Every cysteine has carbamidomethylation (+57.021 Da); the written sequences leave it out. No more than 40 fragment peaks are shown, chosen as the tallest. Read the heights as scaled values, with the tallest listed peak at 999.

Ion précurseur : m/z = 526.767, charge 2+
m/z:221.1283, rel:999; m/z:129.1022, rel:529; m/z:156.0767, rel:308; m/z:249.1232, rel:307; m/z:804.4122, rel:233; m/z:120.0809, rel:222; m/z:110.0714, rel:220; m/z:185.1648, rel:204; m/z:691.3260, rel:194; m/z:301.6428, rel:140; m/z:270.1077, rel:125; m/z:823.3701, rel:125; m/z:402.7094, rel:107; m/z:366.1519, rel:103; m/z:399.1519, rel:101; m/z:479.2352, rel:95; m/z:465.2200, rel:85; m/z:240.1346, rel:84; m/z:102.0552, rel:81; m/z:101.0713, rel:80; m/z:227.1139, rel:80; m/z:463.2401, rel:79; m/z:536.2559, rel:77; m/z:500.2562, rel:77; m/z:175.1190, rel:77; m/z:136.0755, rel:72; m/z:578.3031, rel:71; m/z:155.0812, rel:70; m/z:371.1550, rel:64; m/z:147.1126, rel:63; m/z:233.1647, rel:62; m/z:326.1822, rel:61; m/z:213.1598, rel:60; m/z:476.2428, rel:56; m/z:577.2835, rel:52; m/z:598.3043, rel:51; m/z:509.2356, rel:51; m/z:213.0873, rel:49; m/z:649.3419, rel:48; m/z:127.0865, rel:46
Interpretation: TFINNHVAH
How sure: very strong, 99%
Modified residues: none | Molecular formula: C47H69N15O13 | Intensity explained: 56% | Backbone bonds with an ion: 7 of 8 | Observed mass: 1051.519 Da | Peptide ends: one end was not made by the enzyme | Order taken from the database: T1-F2
Fragment annotation:
y1	156.0767
y2	227.1139
y3	326.1822
y4	463.2401
y5	577.2835
y6	691.3260
y7	804.4122
y7^2+	402.7094
b2	249.1232
a2	221.1283
NNH internal	366.1519
NNHV internal	465.2200
INNH internal	479.2352
imm. H	110.0714
imm. F	120.0809

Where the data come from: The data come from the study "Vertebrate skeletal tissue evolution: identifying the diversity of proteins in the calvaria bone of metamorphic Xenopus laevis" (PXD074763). Material from Xenopus laevis was analysed. Recorded for this sample: material: calvaria bone (frontoparietal); time: stage NF60 (metamorphic tadpole). Proteolysis: trypsin. Data were collected on Q Exactive HF-X. The software merged each recognised isotope cluster into one peak at charge 1.